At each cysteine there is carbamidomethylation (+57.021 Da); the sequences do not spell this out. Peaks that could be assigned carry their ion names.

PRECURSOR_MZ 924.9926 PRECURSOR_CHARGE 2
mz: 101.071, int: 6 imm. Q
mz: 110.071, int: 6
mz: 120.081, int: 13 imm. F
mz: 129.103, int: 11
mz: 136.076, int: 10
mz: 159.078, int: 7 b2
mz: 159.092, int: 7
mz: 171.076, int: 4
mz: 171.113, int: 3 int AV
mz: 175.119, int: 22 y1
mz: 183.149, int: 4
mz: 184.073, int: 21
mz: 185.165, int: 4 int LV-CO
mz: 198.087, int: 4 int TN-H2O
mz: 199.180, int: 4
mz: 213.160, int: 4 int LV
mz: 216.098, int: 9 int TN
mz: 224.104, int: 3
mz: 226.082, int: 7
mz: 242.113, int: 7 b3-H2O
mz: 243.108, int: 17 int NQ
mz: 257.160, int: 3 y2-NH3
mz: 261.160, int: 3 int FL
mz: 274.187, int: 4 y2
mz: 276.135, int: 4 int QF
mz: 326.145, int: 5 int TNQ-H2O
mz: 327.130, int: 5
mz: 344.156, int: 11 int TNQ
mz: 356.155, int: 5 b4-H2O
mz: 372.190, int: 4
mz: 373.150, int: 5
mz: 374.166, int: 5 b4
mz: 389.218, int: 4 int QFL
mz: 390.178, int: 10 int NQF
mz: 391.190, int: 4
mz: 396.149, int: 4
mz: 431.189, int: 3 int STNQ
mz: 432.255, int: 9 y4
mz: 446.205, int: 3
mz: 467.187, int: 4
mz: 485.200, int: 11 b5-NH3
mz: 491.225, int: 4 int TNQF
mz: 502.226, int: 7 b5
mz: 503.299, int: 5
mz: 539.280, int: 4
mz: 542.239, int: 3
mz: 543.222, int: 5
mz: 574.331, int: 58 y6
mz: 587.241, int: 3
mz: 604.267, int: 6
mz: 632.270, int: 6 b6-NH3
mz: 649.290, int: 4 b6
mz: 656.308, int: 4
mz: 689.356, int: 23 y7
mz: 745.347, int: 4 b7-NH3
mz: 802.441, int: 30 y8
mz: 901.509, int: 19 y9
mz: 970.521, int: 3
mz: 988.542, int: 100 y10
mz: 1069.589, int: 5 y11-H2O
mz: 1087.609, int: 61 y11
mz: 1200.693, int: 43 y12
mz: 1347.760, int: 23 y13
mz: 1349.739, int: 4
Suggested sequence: ASTNQFLVSVLDAASAVR [0.99]
Modifications: none; Elemental formula: C80H133N23O27; Error: -1.9 ppm; Intensity explained: 80%; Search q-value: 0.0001; Organism: Neurospora crassa

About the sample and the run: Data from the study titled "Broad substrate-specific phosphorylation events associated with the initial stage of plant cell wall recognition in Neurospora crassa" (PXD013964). Material from Neurospora crassa was analysed. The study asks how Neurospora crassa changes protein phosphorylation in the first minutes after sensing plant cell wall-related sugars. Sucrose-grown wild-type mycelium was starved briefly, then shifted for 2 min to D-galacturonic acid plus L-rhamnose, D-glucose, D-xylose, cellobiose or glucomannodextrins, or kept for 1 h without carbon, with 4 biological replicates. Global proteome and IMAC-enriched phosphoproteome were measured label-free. Sample details: strain: FGSC 2489; genotype: wild type; medium: Vogel's salts, pre-grown on 2% sucrose; treatment: glucomannodextrins; dose: 2 mM; time: 2 minute. The digesting enzyme was trypsin. Acquired on Q Exactive.